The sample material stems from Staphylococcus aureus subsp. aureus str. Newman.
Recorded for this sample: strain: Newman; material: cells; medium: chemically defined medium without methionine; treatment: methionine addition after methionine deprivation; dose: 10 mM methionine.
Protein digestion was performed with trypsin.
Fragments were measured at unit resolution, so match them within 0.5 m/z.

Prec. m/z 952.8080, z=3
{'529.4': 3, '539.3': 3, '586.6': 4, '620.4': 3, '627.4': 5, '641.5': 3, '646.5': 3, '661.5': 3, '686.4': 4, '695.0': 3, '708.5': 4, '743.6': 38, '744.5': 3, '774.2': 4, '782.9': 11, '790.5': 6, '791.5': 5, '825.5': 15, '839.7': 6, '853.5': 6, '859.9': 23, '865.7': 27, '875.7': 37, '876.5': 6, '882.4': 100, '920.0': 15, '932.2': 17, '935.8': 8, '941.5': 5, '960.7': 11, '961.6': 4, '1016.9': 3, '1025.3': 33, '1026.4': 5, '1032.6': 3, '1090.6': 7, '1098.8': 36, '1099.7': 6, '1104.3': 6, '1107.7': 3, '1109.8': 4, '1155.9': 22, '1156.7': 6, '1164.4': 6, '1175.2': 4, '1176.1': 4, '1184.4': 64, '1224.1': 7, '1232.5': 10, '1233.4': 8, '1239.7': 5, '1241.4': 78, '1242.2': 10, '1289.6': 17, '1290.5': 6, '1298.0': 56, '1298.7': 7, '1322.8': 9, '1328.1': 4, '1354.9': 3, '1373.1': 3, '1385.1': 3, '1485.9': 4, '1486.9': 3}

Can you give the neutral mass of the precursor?
2855.402 Da = 3 × (m/z − 1.00728).

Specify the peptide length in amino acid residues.
The peptide has 25 residues.

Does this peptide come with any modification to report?
Yes; a heavy SILAC label on K17 and a heavy SILAC label on K25.

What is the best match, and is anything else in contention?
VYLNGNFEGITYPESFK(+8)VFGSEQSK(+8)
Assignment confidence: 0.99

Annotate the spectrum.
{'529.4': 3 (b5-18), '539.3': 3 (unassigned), '586.6': 4 (unassigned), '620.4': 3 (unassigned), '627.4': 5 (unassigned), '641.5': 3 (unassigned), '646.5': 3 (unassigned), '661.5': 3 (b6), '686.4': 4 (unassigned), '695.0': 3 (y12^2), '708.5': 4 (unassigned), '743.6': 38 (y13^2), '744.5': 3 (unassigned), '774.2': 4 (unassigned), '782.9': 11 (unassigned), '790.5': 6 (unassigned), '791.5': 5 (unassigned), '825.5': 15 (unassigned), '839.7': 6 (unassigned), '853.5': 6 (unassigned), '859.9': 23 (y23-18^3 or y23-17^3), '865.7': 27 (y23^3), '875.7': 37 (y15^2), '876.5': 6 (unassigned), '882.4': 100 (unassigned), '920.0': 15 (y24^3), '932.2': 17 (y16^2), '935.8': 8 (unassigned), '941.5': 5 (unassigned), '960.7': 11 (y17^2), '961.6': 4 (unassigned), '1016.9': 3 (unassigned), '1025.3': 33 (y18^2 or y9), '1026.4': 5 (unassigned), '1032.6': 3 (unassigned), '1090.6': 7 (unassigned), '1098.8': 36 (y19^2), '1099.7': 6 (unassigned), '1104.3': 6 (unassigned), '1107.7': 3 (unassigned), '1109.8': 4 (unassigned), '1155.9': 22 (y20^2), '1156.7': 6 (unassigned), '1164.4': 6 (unassigned), '1175.2': 4 (unassigned), '1176.1': 4 (unassigned), '1184.4': 64 (y21^2), '1224.1': 7 (unassigned), '1232.5': 10 (y22-18^2 or y22-17^2), '1233.4': 8 (unassigned), '1239.7': 5 (unassigned), '1241.4': 78 (y22^2), '1242.2': 10 (unassigned), '1289.6': 17 (unassigned), '1290.5': 6 (unassigned), '1298.0': 56 (y23^2), '1298.7': 7 (unassigned), '1322.8': 9 (unassigned), '1328.1': 4 (unassigned), '1354.9': 3 (unassigned), '1373.1': 3 (unassigned), '1385.1': 3 (unassigned), '1485.9': 4 (y13), '1486.9': 3 (y13 M+1)}

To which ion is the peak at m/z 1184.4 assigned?
The peak at m/z 1184.4 comes from y21^2, that is, the last 21 residues (GNFEGITYPESFKVFGSEQSK), charge 2+.

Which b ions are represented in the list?
b6.

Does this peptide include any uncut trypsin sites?
No site was missed.